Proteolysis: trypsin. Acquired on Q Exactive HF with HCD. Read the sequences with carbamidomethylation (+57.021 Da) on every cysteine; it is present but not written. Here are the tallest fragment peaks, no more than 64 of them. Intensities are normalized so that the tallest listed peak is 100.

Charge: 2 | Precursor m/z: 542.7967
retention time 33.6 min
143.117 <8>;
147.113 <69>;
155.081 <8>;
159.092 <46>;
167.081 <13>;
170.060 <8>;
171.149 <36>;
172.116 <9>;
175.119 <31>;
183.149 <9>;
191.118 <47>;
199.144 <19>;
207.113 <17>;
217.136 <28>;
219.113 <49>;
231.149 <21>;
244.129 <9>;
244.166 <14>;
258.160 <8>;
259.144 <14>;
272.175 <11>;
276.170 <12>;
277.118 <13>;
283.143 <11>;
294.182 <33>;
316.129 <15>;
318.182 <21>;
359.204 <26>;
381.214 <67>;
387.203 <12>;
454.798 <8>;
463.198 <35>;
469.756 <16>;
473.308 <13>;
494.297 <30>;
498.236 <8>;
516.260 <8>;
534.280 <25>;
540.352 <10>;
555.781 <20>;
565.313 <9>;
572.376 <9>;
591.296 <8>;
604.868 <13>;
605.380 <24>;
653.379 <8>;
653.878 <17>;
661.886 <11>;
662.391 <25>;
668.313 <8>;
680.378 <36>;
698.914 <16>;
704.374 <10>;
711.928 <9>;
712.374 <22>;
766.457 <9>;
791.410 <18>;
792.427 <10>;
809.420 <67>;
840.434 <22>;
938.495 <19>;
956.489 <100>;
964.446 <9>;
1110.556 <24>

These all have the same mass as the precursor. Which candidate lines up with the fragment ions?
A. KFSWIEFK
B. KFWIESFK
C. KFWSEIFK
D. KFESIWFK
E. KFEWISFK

Which one? E, KFEWISFK. The matched b and y ions number 7 for A, 9 for B, 7 for C, 8 for D and 11 for E.

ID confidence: very high
Peak identities: 147.113: y1+, 159.092: Imm-W, 258.160: b2-H2O+, 259.144: b2-NH3+, 276.170: b2+, 277.118: int(FE), 294.182: y2+, 316.129: int(EW), 381.214: y3+, 387.203: b3-H2O+, 463.198: int(FEW), 494.297: y4+, 534.280: parent-NH3++, 591.296: b4+, 680.378: y5+, 704.374: b5+, 791.410: b6+, 809.420: y6+, 956.489: y7+